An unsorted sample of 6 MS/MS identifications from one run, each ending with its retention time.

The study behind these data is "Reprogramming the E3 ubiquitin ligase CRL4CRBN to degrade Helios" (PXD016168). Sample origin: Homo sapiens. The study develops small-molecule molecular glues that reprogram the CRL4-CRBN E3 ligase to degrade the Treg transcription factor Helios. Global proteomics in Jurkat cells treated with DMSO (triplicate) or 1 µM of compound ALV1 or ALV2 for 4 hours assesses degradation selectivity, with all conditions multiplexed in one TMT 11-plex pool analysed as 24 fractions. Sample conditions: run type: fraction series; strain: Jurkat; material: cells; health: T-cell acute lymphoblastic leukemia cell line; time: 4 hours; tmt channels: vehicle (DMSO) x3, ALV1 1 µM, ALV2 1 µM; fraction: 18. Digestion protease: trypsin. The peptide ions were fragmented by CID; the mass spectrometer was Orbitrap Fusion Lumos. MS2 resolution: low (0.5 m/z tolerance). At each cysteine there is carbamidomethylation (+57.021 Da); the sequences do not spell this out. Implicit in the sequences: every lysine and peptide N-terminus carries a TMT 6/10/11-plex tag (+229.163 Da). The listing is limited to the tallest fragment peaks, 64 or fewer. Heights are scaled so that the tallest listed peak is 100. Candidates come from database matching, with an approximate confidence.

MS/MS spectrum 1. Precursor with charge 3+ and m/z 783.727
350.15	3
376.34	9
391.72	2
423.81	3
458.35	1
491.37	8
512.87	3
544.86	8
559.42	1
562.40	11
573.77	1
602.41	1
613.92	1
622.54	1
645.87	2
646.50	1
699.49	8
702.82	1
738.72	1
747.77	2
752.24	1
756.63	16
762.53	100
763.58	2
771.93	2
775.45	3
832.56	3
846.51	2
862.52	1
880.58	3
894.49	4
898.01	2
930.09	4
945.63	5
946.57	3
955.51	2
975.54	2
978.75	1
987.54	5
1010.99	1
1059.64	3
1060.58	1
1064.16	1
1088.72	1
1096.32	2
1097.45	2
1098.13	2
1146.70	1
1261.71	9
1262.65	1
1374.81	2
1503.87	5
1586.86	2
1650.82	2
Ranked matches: {"VETSEGLNSDLEM(ox)HADK": "very strong"}
Peak identities:
350.15	3	unassigned
376.34	9	y(1)
391.72	2	unassigned
423.81	3	y(5)²⁺
458.35	1	b(2)
491.37	8	y(2)
512.87	3	unassigned
544.86	8	y(7)²⁺
559.42	1	b(3)
562.40	11	y(3)
573.77	1	unassigned
602.41	1	unassigned
613.92	1	unassigned
622.54	1	unassigned
645.87	2	y(9)²⁺
646.50	1	unassigned
699.49	8	y(4)
702.82	1	unassigned
738.72	1	unassigned
747.77	2	unassigned
752.24	1	unassigned
756.63	16	unassigned
762.53	100	unassigned
763.58	2	unassigned
771.93	2	unassigned
775.45	3	b(5)
832.56	3	b(6)
846.51	2	y(5)
862.52	1	unassigned
880.58	3	unassigned
894.49	4	b(14)²⁺
898.01	2	unassigned
930.09	4	b(15)²⁺
945.63	5	b(7)
946.57	3	unassigned
955.51	2	unassigned
975.54	2	y(6)
978.75	1	unassigned
987.54	5	b(16)²⁺
1010.99	1	unassigned
1059.64	3	b(8)
1060.58	1	b(8) isotope
1064.16	1	unassigned
1088.72	1	unassigned
1096.32	2	unassigned
1097.45	2	unassigned
1098.13	2	unassigned
1146.70	1	b(9)
1261.71	9	b(10)
1262.65	1	b(10) isotope
1374.81	2	b(11)
1503.87	5	b(12)
1586.86	2	unassigned
1650.82	2	b(13)
Elution time: 61.7 minutes

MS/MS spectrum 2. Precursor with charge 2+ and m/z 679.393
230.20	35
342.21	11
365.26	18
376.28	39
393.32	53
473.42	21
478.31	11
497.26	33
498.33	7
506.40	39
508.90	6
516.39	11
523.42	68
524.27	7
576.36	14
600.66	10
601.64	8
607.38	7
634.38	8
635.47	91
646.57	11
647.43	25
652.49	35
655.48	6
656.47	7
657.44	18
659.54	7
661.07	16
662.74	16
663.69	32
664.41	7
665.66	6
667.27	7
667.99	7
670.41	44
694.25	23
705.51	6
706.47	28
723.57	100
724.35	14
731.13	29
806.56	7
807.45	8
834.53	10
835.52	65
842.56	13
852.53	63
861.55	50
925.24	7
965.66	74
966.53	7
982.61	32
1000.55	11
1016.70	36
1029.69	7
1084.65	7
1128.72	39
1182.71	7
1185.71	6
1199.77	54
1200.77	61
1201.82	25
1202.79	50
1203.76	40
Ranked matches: {"YLEAEFK": "very strong"}
Peak identities:
230.20	35	unassigned
342.21	11	unassigned
365.26	18	a(1)
376.28	39	y(1)
393.32	53	b(1)
473.42	21	unassigned
478.31	11	a(2)
497.26	33	unassigned
498.33	7	unassigned
506.40	39	b(2)
508.90	6	unassigned
516.39	11	unassigned
523.42	68	y(2)
524.27	7	y(2) isotope
576.36	14	unassigned
600.66	10	unassigned
601.64	8	unassigned
607.38	7	a(3)
634.38	8	y(3)-H2O
635.47	91	b(3)
646.57	11	unassigned
647.43	25	unassigned
652.49	35	y(3)
655.48	6	unassigned
656.47	7	unassigned
657.44	18	unassigned
659.54	7	unassigned
661.07	16	unassigned
662.74	16	unassigned
663.69	32	unassigned
664.41	7	unassigned
665.66	6	unassigned
667.27	7	unassigned
667.99	7	unassigned
670.41	44	p-H2O²⁺
694.25	23	unassigned
705.51	6	y(4)-H2O
706.47	28	b(4)
723.57	100	y(4)
724.35	14	unassigned
731.13	29	unassigned
806.56	7	unassigned
807.45	8	a(5)
834.53	10	y(5)-H2O
835.52	65	b(5)
842.56	13	unassigned
852.53	63	y(5)
861.55	50	unassigned
925.24	7	unassigned
965.66	74	y(6)
966.53	7	y(6) isotope
982.61	32	b(6)
1000.55	11	unassigned
1016.70	36	unassigned
1029.69	7	unassigned
1084.65	7	unassigned
1128.72	39	unassigned
1182.71	7	unassigned
1185.71	6	unassigned
1199.77	54	unassigned
1200.77	61	unassigned
1201.82	25	unassigned
1202.79	50	unassigned
1203.76	40	unassigned
Elution time: 100.2 minutes

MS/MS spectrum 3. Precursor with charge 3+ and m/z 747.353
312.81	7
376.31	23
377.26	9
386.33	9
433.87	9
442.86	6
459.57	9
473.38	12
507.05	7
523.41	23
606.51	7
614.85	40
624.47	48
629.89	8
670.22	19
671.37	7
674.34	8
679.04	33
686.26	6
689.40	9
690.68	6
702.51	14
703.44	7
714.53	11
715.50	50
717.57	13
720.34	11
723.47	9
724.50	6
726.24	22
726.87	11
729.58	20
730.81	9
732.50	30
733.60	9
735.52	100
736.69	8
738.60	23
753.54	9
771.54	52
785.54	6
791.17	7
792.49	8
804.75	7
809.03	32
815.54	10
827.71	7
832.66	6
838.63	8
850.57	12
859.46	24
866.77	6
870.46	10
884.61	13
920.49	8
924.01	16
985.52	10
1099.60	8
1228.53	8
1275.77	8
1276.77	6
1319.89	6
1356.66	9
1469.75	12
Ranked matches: {"DMCSFDNEQLFTM(ox)K": "very strong"}
Peak identities:
312.81	7	y(3)²⁺
376.31	23	y(1)
377.26	9	unassigned
386.33	9	y(4)²⁺
433.87	9	unassigned
442.86	6	y(5)²⁺
459.57	9	unassigned
473.38	12	unassigned
507.05	7	y(6)²⁺
523.41	23	y(2)
606.51	7	unassigned
614.85	40	b(8)²⁺
624.47	48	y(3)
629.89	8	unassigned
670.22	19	unassigned
671.37	7	unassigned
674.34	8	unassigned
679.04	33	b(9)²⁺
686.26	6	y(9)²⁺
689.40	9	unassigned
690.68	6	unassigned
702.51	14	unassigned
703.44	7	unassigned
714.53	11	unassigned
715.50	50	unassigned
717.57	13	unassigned
720.34	11	unassigned
723.47	9	b(4)
724.50	6	unassigned
726.24	22	unassigned
726.87	11	unassigned
729.58	20	unassigned
730.81	9	unassigned
732.50	30	unassigned
733.60	9	unassigned
735.52	100	b(10)²⁺
736.69	8	unassigned
738.60	23	unassigned
753.54	9	y(4)-H2O
771.54	52	y(4)
785.54	6	unassigned
791.17	7	unassigned
792.49	8	unassigned
804.75	7	unassigned
809.03	32	b(11)²⁺
815.54	10	unassigned
827.71	7	unassigned
832.66	6	unassigned
838.63	8	unassigned
850.57	12	b(12)-H2O²⁺
859.46	24	b(12)²⁺
866.77	6	unassigned
870.46	10	b(5)
884.61	13	y(5)
920.49	8	unassigned
924.01	16	b(13)-H2O²⁺
985.52	10	b(6)
1099.60	8	b(7)
1228.53	8	b(8)
1275.77	8	unassigned
1276.77	6	unassigned
1319.89	6	unassigned
1356.66	9	b(9)
1469.75	12	b(10)
Elution time: 136.2 minutes

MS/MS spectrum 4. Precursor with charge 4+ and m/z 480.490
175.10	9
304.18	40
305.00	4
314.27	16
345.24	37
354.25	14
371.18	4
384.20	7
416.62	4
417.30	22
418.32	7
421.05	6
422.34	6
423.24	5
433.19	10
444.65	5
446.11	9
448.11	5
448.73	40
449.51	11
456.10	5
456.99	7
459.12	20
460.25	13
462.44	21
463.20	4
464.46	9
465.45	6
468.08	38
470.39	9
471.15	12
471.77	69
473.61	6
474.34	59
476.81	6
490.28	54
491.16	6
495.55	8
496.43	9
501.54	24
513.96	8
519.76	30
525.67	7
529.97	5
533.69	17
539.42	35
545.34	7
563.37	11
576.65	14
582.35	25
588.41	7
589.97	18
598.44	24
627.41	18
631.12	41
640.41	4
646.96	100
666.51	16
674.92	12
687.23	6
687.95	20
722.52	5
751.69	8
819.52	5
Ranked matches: {"DEPPRAPWNHGEER": "very strong"}
Peak identities:
175.10	9	y(1)
304.18	40	y(2)
305.00	4	unassigned
314.27	16	y(5)²⁺
345.24	37	b(1)
354.25	14	unassigned
371.18	4	y(6)²⁺
384.20	7	unassigned
416.62	4	unassigned
417.30	22	unassigned
418.32	7	unassigned
421.05	6	unassigned
422.34	6	unassigned
423.24	5	unassigned
433.19	10	y(3)
444.65	5	unassigned
446.11	9	unassigned
448.11	5	unassigned
448.73	40	b(6)²⁺
449.51	11	unassigned
456.10	5	unassigned
456.99	7	unassigned
459.12	20	unassigned
460.25	13	unassigned
462.44	21	unassigned
463.20	4	unassigned
464.46	9	y(7)²⁺
465.45	6	unassigned
468.08	38	unassigned
470.39	9	unassigned
471.15	12	unassigned
471.77	69	unassigned
473.61	6	unassigned
474.34	59	b(2)
476.81	6	unassigned
490.28	54	y(4)
491.16	6	y(4) isotope
495.55	8	unassigned
496.43	9	unassigned
501.54	24	unassigned
513.96	8	unassigned
519.76	30	unassigned
525.67	7	unassigned
529.97	5	unassigned
533.69	17	unassigned
539.42	35	b(12)³⁺ or y(9)-H2O²⁺
545.34	7	unassigned
563.37	11	unassigned
576.65	14	unassigned
582.35	25	unassigned
588.41	7	unassigned
589.97	18	b(8)²⁺
598.44	24	unassigned
627.41	18	y(5)
631.12	41	unassigned
640.41	4	a(4)
646.96	100	b(9)²⁺
666.51	16	unassigned
674.92	12	y(11)²⁺
687.23	6	unassigned
687.95	20	unassigned
722.52	5	unassigned
751.69	8	unassigned
819.52	5	unassigned
Elution time: 23.0 minutes

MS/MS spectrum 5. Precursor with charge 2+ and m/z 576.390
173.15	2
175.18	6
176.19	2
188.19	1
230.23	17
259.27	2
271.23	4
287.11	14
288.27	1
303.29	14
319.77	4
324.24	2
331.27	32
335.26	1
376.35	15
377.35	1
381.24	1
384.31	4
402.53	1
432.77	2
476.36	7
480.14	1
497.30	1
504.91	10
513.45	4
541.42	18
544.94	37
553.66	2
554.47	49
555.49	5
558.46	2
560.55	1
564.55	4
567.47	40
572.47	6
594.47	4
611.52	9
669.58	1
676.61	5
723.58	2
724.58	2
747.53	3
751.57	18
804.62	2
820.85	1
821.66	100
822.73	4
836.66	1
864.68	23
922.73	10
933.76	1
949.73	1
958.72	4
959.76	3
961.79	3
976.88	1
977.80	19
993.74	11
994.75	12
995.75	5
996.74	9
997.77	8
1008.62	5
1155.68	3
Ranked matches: {"TPIPLLLR": "very strong"}
Peak identities:
173.15	2	unassigned
175.18	6	y(1)
176.19	2	unassigned
188.19	1	unassigned
230.23	17	unassigned
259.27	2	unassigned
271.23	4	y(2)-NH3
287.11	14	unassigned
288.27	1	unassigned
303.29	14	a(1)
319.77	4	unassigned
324.24	2	unassigned
331.27	32	b(1)
335.26	1	unassigned
376.35	15	unassigned
377.35	1	unassigned
381.24	1	unassigned
384.31	4	y(3)-NH3
402.53	1	unassigned
432.77	2	unassigned
476.36	7	unassigned
480.14	1	unassigned
497.30	1	unassigned
504.91	10	unassigned
513.45	4	a(3)
541.42	18	b(3)
544.94	37	unassigned
553.66	2	unassigned
554.47	49	unassigned
555.49	5	unassigned
558.46	2	unassigned
560.55	1	unassigned
564.55	4	unassigned
567.47	40	p-H2O²⁺
572.47	6	unassigned
594.47	4	y(5)-NH3
611.52	9	y(5)
669.58	1	unassigned
676.61	5	unassigned
723.58	2	unassigned
724.58	2	unassigned
747.53	3	unassigned
751.57	18	b(5)
804.62	2	unassigned
820.85	1	unassigned
821.66	100	y(7)
822.73	4	y(7) isotope
836.66	1	unassigned
864.68	23	b(6)
922.73	10	unassigned
933.76	1	unassigned
949.73	1	unassigned
958.72	4	unassigned
959.76	3	unassigned
961.79	3	unassigned
976.88	1	unassigned
977.80	19	b(7)
993.74	11	unassigned
994.75	12	unassigned
995.75	5	unassigned
996.74	9	unassigned
997.77	8	unassigned
1008.62	5	unassigned
1155.68	3	unassigned
Elution time: 155.3 minutes

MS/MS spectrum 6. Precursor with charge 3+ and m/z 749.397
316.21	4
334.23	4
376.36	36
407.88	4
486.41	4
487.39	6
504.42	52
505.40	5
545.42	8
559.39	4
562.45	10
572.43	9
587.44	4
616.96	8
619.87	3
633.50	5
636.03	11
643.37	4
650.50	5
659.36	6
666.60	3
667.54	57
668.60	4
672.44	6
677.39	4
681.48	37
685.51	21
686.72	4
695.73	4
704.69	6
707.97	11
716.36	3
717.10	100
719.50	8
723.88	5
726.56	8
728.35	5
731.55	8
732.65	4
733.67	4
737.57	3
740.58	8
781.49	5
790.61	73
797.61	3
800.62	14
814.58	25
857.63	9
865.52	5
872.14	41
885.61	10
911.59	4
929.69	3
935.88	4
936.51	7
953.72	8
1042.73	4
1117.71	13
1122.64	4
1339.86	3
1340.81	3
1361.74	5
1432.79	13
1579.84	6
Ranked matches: {"TLQIDGPYDEAFYQK": "very strong"}
Peak identities:
316.21	4	unassigned
334.23	4	unassigned
376.36	36	y(1)
407.88	4	y(4)²⁺
486.41	4	y(2)-H2O
487.39	6	y(2)-NH3
504.42	52	y(2)
505.40	5	y(2) isotope
545.42	8	unassigned
559.39	4	b(8)²⁺
562.45	10	unassigned
572.43	9	b(3)
587.44	4	unassigned
616.96	8	b(9)²⁺
619.87	3	unassigned
633.50	5	unassigned
636.03	11	unassigned
643.37	4	unassigned
650.50	5	y(3)-NH3
659.36	6	unassigned
666.60	3	unassigned
667.54	57	y(3)
668.60	4	unassigned
672.44	6	b(10)-H2O²⁺
677.39	4	unassigned
681.48	37	b(10)²⁺
685.51	21	b(4)
686.72	4	unassigned
695.73	4	unassigned
704.69	6	unassigned
707.97	11	b(11)-H2O²⁺
716.36	3	unassigned
717.10	100	b(11)²⁺
719.50	8	unassigned
723.88	5	y(10)²⁺
726.56	8	unassigned
728.35	5	unassigned
731.55	8	unassigned
732.65	4	unassigned
733.67	4	unassigned
737.57	3	unassigned
740.58	8	unassigned
781.49	5	unassigned
790.61	73	b(12)²⁺
797.61	3	y(4)-NH3
800.62	14	b(5)
814.58	25	y(4)
857.63	9	b(6)
865.52	5	unassigned
872.14	41	b(13)²⁺
885.61	10	y(5)
911.59	4	unassigned
929.69	3	unassigned
935.88	4	unassigned
936.51	7	unassigned
953.72	8	unassigned
1042.73	4	unassigned
1117.71	13	b(8)
1122.64	4	unassigned
1339.86	3	unassigned
1340.81	3	unassigned
1361.74	5	b(10)
1432.79	13	b(11)
1579.84	6	b(12)
Elution time: 159.7 minutes